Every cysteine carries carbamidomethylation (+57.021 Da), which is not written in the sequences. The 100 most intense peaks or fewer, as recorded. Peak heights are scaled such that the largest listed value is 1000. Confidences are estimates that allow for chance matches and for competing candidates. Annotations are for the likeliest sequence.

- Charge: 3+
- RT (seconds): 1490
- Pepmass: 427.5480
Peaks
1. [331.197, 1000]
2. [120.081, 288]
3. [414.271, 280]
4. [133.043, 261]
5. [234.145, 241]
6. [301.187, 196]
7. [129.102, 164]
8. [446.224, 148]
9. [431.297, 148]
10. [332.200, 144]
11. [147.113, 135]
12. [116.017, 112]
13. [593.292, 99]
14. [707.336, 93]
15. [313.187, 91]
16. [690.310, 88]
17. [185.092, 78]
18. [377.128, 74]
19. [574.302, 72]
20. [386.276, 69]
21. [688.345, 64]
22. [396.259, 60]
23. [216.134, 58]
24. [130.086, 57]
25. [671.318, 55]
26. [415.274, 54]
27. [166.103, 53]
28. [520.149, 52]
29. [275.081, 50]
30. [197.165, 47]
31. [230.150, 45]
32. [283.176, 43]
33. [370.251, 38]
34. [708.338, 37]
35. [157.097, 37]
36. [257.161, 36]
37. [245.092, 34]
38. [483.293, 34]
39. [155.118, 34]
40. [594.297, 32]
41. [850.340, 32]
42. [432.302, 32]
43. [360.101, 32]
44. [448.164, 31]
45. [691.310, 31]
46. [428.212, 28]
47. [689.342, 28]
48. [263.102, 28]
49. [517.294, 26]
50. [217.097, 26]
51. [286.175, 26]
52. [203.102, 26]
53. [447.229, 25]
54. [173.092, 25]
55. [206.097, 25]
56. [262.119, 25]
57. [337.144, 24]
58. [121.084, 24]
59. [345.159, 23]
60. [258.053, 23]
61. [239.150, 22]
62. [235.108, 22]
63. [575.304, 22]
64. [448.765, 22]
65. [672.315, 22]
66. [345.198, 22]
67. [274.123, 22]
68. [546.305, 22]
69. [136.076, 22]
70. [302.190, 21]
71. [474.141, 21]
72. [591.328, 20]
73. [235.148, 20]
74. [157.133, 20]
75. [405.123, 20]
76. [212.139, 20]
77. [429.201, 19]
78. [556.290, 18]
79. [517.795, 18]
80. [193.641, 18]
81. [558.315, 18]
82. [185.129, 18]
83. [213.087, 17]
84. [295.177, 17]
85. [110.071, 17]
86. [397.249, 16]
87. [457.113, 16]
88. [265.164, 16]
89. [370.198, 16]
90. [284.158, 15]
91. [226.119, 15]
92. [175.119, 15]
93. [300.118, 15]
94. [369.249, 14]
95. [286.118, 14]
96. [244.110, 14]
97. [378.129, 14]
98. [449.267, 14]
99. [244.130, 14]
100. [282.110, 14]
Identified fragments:
mz,ion
120.081,Imm-F
121.084,Imm-F M+1
129.102,y1-H2O
130.086,y1-NH3
133.043,Imm-C(cam)
147.113,y1
157.097,y3-H2O 2+
157.133,int AL-CO
166.103,y3 2+
173.092,int TA
185.092,int PS
185.129,int AL
212.139,b2-H2O
213.087,int DP
216.134,y2-H2O
230.150,b2
234.145,y2
235.108,int FD-CO
235.148,y2 M+1
262.119,int NF
263.102,int FD
274.123,int LC
275.081,int CN
282.110,int DPS-H2O
283.176,b3-H2O
284.158,b3-NH3
286.175,int TAL
300.118,int DPS
301.187,b3
302.190,b3 M+1
313.187,y3-H2O
331.197,y3
332.200,y3 M+1
345.159,int ALC
386.276,a4
396.259,b4-H2O
397.249,b4-NH3
414.271,b4
415.274,b4 M+1
428.212,y4-H2O
429.201,y4-NH3
446.224,y4
447.229,y4 M+1
546.305,a5
556.290,b5-H2O
574.302,b5
575.304,b5 M+1
593.292,y5
594.297,y5 M+1
671.318,b6-NH3
688.345,b6
690.310,y6-NH3
691.310,y6-NH3 M+1
707.336,y6
708.338,y6 M+1
850.340,y7-NH3
Ranked matches: {"KTALCNFDPSK": "99%"}
Elemental formula: C55H89N15O18S
Precursor mass error: -0.7 ppm
Share of listed intensity explained: 78%

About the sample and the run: Experimental condition: run type: standard. The data were collected using HCD fragmentation. Sample: chemically synthesised peptides.